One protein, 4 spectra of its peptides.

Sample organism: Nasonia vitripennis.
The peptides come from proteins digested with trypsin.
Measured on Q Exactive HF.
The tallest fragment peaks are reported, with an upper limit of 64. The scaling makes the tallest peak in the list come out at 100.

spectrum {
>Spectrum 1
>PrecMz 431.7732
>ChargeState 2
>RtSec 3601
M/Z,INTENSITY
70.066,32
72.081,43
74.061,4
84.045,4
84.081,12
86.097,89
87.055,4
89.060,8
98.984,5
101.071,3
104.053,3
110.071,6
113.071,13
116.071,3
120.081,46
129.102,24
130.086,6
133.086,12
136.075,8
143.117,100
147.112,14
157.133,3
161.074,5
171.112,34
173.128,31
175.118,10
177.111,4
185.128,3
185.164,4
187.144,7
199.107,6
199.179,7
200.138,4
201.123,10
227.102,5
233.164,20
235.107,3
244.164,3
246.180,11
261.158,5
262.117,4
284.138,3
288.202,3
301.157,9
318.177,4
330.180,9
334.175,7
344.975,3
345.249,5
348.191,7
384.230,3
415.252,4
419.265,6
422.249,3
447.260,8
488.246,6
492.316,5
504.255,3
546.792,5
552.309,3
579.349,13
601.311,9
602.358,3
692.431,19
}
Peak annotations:
147.112: y1 +K
246.180: y2 +V
345.249: y3 +V
492.316: y4 +F
579.349: y5 +S
692.431: y6 +L
171.112: b2 +AV
129.102: y1-18
130.086: y1-17
143.117: a2
173.128: internal LS-28
201.123: internal LS
235.107: internal SF
330.180: internal LSF-18
334.175: internal SFV
348.191: internal LSF
447.260: internal VLSF
72.081: imm V
84.081: imm K-17
86.097: imm L/I
120.081: imm F
Candidates:
  AVLSFVVK - 0.99

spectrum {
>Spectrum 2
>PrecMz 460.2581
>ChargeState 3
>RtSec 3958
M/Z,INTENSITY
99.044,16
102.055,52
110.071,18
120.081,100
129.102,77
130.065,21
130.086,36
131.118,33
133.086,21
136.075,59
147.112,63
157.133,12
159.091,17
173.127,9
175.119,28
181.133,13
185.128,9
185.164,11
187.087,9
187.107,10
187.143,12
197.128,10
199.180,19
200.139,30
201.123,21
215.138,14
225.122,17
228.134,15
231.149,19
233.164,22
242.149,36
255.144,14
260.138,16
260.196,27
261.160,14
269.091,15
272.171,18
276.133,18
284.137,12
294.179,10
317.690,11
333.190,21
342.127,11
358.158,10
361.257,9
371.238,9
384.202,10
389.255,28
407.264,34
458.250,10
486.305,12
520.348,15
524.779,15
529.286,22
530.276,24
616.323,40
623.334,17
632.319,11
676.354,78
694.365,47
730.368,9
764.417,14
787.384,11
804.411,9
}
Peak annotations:
147.112: y1 +K
260.196: y2 +L
407.264: y3 +F
520.348: y4 +I
764.417: y6 +DE
389.255: b3 +KIF
486.305: b4 +P
730.368: b6 +ED
129.102: y1-18
130.086: y1-17
361.257: a3
342.127: internal PED
358.158: internal DEI
102.055: imm E
120.081: imm F
Candidates:
  KIFPEDEIFLK - 0.99
Probably co-isolated: LQFAWPR, 2+, precursor 459.25. Ions: y1 175.119, b2 242.149, y2 272.171, y3 458.250, y4 529.286, y5 676.354, y6 804.411

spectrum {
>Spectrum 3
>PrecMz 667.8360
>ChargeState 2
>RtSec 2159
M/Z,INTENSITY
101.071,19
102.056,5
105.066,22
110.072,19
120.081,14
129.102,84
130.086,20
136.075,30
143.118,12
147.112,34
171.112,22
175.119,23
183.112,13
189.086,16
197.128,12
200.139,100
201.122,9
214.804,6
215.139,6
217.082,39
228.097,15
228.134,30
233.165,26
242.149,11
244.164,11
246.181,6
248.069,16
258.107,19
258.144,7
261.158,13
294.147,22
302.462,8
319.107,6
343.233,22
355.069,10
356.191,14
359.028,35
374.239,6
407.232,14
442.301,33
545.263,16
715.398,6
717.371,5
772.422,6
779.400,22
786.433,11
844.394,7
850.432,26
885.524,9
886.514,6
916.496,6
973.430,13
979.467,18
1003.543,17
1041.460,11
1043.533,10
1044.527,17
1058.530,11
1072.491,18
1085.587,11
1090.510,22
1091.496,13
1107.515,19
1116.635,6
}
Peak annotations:
147.112: y1 +K
294.147: y2 +M[+15.9949]
407.232: y3 +I
779.400: y7
850.432: y8 +A
979.467: y9 +E
228.134: b2 +NI
356.191: b3 +Q
129.102: y1-18
130.086: y1-17
343.233: y3-64
442.301: y4-64
715.398: y7-64
786.433: y8-64
1043.533: y10-64
1090.510: y10-17
545.263: y10-18^2
200.139: a2
258.107: internal EAG
101.071: imm Q
102.056: imm E
Candidates:
  NIQEAGTDVIM[+15.9949]K - 0.99

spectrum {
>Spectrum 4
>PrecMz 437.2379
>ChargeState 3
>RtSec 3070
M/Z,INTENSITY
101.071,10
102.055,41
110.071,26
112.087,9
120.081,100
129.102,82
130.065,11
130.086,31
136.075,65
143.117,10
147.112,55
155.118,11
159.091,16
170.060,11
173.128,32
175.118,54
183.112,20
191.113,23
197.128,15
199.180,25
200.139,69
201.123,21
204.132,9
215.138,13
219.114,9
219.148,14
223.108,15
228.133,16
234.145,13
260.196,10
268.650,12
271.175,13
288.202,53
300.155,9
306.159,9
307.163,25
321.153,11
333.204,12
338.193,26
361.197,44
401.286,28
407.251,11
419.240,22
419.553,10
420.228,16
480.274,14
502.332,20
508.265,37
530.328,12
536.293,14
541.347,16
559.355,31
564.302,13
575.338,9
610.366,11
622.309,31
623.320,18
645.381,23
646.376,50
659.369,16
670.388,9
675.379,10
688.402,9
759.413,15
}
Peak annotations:
175.118: y1 +R
288.202: y2 +I
401.286: y3 +I
502.332: y4 +T
559.355: y5 +G
688.402: y6 +E
361.197: b3 +RGF
508.265: b4 +F
622.309: b5 +N
271.175: y2-17
541.347: y5-18
670.388: y6-18
333.204: a3
480.274: a4
102.055: imm E
112.087: imm R-17
120.081: imm F
Candidates:
  RGFFNEGTIIR - 0.99

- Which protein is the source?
  m7GpppX diphosphatase (100121865, A0A7M7GFC5).

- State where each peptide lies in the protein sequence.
  KIFPEDEIFLK (86-96), RGFFNEGTIIR (97-107), NIQEAGTDVIMK (243-254), AVLSFVVK (315-322).

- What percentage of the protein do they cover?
  Of the 346 residues in the protein, the peptides cover 42, or 12%.